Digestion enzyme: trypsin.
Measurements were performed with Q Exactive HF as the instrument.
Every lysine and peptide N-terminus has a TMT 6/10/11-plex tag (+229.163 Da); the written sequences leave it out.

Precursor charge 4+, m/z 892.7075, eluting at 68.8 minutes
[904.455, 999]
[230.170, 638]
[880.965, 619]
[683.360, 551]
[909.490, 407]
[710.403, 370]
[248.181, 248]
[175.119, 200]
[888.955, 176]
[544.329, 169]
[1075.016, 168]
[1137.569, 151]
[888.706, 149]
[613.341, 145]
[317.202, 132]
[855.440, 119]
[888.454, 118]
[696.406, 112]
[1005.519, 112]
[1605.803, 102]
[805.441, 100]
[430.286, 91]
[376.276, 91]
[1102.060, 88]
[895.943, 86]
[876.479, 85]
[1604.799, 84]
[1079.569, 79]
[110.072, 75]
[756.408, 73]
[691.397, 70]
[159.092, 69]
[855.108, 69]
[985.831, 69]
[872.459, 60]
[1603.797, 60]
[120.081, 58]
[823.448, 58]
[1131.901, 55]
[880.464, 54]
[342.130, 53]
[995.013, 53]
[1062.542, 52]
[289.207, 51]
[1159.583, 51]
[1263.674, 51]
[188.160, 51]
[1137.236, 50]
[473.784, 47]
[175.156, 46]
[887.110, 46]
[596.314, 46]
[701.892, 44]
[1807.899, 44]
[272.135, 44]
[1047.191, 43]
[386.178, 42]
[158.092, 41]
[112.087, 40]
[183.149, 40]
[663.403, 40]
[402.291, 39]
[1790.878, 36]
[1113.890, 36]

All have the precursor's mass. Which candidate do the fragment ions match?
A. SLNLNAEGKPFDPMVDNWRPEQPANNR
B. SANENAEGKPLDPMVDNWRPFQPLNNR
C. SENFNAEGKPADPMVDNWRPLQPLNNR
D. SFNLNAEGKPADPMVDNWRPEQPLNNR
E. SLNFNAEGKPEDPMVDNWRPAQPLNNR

Select E (SLNFNAEGKPEDPMVDNWRPAQPLNNR). Matched b and y fragment ions: 5 for A, 7 for B, 6 for C, 13 for D and 24 for E.

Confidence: 0.99
Assignments:
* 112.087 = Imm-R-NH3
* 120.081 = Imm-F
* 158.092 = y1-NH3+
* 159.092 = Imm-W
* 175.119 = y1+
* 230.170 = intact tag
* 272.135 = y2-NH3+
* 289.207 = a1+
* 317.202 = b1+
* 342.130 = PED internal
* 386.178 = y3-NH3+
* 402.291 = a2+
* 430.286 = b2+
* 544.329 = b3+
* 596.314 = y5-NH3+
* 613.341 = y5+
* 663.403 = a4+
* 683.360 = y11++
* 691.397 = b4+
* 701.892 = b9-NH3++
* 710.403 = b9++
* 805.441 = b5+
* 823.448 = b11++
* 855.108 = y20+++
* 855.440 = y20+++ isotope
* 872.459 = b12-NH3++
* 876.479 = b6+
* 880.965 = b12++
* 887.110 = b19+++
* 888.454 = precursor-NH3++++
* 888.706 = precursor-NH3++++ isotope
* 888.955 = precursor-NH3++++ 2nd isotope
* 895.943 = y15-NH3++
* 904.455 = y15++
* 909.490 = y8+
* 985.831 = b22+++
* 995.013 = b14++
* 1005.519 = b7+
* 1062.542 = b8+
* 1075.016 = y18++
* 1102.060 = b16++
* 1131.901 = b26+++
* 1790.878 = y15-NH3+
* 1807.899 = y15+